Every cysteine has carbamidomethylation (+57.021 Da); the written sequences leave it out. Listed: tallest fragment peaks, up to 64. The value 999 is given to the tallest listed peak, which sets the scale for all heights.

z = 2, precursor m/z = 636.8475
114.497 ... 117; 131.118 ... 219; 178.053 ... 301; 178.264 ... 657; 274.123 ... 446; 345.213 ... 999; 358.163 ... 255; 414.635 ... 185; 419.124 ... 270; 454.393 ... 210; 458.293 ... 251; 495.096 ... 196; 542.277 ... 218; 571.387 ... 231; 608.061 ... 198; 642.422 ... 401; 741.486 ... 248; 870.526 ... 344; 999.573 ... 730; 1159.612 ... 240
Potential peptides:
1) ICEEVAIIPTK, probability 0.99
PTMs: only the fixed ones | Formula: C56H97N13O18S | Calculated monoisotopic mass: 1271.6795 Da | Backbone bonds with an ion: 8 of 10 | Protein match: Small ribosomal subunit protein eS17 (RpS17, P17704) | Position in protein: 34-44 | Observed mass: 1271.680 Da | Order not shown by the fragments: P9-K11
Identified fragments:
274.123 b2
345.213 y3
358.163 internal EEV
419.124 internal CEE
458.293 y4
571.387 y5
642.422 y6
741.486 y7
870.526 y8
999.573 y9
1159.612 y10

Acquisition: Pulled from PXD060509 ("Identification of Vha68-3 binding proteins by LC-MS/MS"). The sample was prepared from Drosophila melanogaster. enzyme=trypsin. Spectrometer: Orbitrap Fusion Lumos. Fragment peaks have been charge-reduced to 1+ wherever their charge could be determined.